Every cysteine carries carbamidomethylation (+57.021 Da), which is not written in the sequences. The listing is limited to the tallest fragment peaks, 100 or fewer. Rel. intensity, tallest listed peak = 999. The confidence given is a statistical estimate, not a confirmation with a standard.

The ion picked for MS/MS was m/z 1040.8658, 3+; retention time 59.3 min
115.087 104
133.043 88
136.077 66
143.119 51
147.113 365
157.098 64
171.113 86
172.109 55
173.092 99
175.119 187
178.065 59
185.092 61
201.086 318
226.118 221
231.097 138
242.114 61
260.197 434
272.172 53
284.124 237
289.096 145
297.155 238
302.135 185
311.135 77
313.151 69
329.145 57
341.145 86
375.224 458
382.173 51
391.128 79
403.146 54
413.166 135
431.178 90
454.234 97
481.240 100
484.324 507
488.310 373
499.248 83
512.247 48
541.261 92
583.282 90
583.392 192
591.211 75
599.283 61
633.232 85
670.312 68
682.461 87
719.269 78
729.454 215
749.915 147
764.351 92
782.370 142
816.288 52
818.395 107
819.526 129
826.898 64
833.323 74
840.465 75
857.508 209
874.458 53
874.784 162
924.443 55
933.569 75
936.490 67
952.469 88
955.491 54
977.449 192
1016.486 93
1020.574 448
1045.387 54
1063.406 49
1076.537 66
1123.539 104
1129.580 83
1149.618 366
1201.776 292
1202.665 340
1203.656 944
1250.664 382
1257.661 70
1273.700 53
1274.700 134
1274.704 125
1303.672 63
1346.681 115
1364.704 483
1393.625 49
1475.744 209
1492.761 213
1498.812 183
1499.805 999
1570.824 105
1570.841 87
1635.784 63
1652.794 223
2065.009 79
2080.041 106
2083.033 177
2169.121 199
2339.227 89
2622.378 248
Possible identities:
  VASGPSPGEGISPQSAQ[+0.9840]APQAPGDNHVVPVLR [25%]
  VASGPSPGEGISPQ[+0.9840]SAQAPQAPGDNHVVPVLR [15%]
  VASGPSPGEGISPQSAQAPQ[+0.9840]APGDNHVVPVLR [15%]
  VASGPSPGEGISPQSAQAPQAPGDNHVVPVLR via the M+1 peak [15%]
Peak labels, taking the likeliest candidate: y4+ at 484.324; y11+ at 1202.665; y26+ at 2622.378; b4-H2O+ at 297.155; int PGE at 284.124; int APG at 226.118; y30++ at 1475.744; y21+ at 2169.121; y5+ at 583.392; y1+ at 175.119; y14+ at 1498.812; y14++ at 749.915; b9+ at 782.370; y7+ at 819.526; y27-NH3++ at 1346.681; b6-H2O+ at 481.240; int PGEGIS at 541.261; b9-H2O+ at 764.351; y23+ at 2339.227; b11+ at 952.469; y6+ at 682.461; b2+ at 171.113; int PGEG at 341.145; b6+ at 499.248; y20-NH3+ at 2065.009; y8+ at 933.569; int SPQ at 313.151; y21-NH3++ at 1076.537; int SGP at 242.114; int SGPS at 329.145; y12+ at 1273.700; a2+ at 143.119

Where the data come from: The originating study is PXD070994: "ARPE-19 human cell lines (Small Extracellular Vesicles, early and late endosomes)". Biological source: Homo sapiens. Conditions of this sample: strain: ARPE-19; material: small extracellular vesicles. Protease: trypsin. The peptides were measured on Q Exactive HF.